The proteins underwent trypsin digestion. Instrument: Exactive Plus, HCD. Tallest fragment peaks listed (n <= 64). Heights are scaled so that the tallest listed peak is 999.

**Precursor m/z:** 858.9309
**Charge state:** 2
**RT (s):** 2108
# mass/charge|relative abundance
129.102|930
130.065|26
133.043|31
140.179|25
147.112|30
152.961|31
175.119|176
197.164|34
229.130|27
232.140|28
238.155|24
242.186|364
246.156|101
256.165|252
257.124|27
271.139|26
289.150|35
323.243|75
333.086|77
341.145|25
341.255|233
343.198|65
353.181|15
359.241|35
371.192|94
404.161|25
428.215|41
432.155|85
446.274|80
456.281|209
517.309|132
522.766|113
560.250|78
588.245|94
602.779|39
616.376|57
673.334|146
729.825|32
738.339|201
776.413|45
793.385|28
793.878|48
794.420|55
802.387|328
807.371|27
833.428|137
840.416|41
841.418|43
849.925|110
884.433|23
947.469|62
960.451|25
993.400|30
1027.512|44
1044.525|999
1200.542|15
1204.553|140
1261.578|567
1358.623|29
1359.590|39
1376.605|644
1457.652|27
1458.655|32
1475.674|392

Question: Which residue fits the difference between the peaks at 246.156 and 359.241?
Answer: Gap of 113.085 observed, consistent with residue mass 113.084 for leucine or isoleucine (L/I).

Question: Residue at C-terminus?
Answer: Arginine, written R.

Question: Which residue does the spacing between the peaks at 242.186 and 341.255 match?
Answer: Spacing 99.069 -> valine (V), residue mass 99.068.

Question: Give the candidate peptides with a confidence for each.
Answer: IKVDGC(cam)PNGC(cam)VASIAR - near certain, 99%

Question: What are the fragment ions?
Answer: immonium C(cam) = 133.04, y1 = 175.12, y2-NH3 = 229.13, b2 = 242.19, y2 = 246.16, b3-H2O = 323.24, int(DGC(cam)) = 333.09, b3 = 341.26, int(KVD) = 343.20, y3 = 359.24, int(VDGC(cam)) = 432.16, y4 = 446.27, b4 = 456.28, y5 = 517.31, y10++ = 522.77, y11++ = 602.78, y6 = 616.38, b6 = 673.33, y14-NH3++ = 729.83, y14++ = 738.34, y7 = 776.41, y15-H2O++ = 793.39, y15-NH3++ = 793.88, y15++ = 802.39, y8 = 833.43, p-H2O++ = 849.93, b8 = 884.43, y9 = 947.47, y10 = 1044.53, b11 = 1200.54, y11 = 1204.55, y12 = 1261.58, b13 = 1358.62, y13-NH3 = 1359.59, y13 = 1376.61, y14-H2O = 1457.65, y14-NH3 = 1458.66, y14 = 1475.67

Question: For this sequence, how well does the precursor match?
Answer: The expected m/z is 858.9296, making the error +1.5 ppm.

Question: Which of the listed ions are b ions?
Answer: b2, b3, b4, b6, b8, b11 and b13.

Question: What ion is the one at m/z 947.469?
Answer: m/z 947.469 represents y9, namely the last 9 residues (NGCVASIAR), charge 1+.